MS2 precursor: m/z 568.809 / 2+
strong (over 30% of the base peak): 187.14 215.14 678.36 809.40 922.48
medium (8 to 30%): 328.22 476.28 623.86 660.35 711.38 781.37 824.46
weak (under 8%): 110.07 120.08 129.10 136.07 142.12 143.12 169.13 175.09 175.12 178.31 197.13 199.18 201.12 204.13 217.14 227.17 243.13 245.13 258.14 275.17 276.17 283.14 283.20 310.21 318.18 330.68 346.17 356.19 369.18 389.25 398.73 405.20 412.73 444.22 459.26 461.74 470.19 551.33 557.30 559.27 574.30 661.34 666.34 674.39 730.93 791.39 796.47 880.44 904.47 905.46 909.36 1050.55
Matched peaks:
- 175.12: y_1
- 276.17: y_2
- 389.25: y_3
- 476.28: y_4
- 678.36: y_5
- 809.40: y_6
- 405.20: y_6(2+)
- 922.48: y_7
- 461.74: y_7(2+)
- 215.14: b_2
- 328.22: b_3
- 459.26: b_4
- 661.34: b_5
- 660.35: y_5-18
- 330.68: y_5-18(2+)
- 791.39: y_6-18
- 904.47: y_7-18
- 197.13: b_2-18
- 310.21: b_3-18
- 187.14: a_2
- 199.18: internal-II-28
- 201.12: internal-SL
- 217.14: internal-IM-28
- 227.17: internal-II
- 245.13: internal-IM
Leading candidate: TIIMW(+15.99)SLTR
Estimated confidence: 0.90
Close rivals: TIIM(+15.99)WSLTR, probability 0.05
The site of the modification is ambiguous.
Molecular formula: C51H85N13O14S
Share of listed intensity explained: 75%
Residues the ladder does not order: T1-I2

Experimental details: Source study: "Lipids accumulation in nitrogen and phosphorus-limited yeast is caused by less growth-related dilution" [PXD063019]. The study's record names Yarrowia lipolytica and Rhodotorula toruloides. Recorded for this sample: strain: IFO0880; material: cells; method: label-free data-dependent acquisition, Orbitrap Fusion Lumos. Peptides were produced with trypsin as the protease. Fragmentation method: HCD.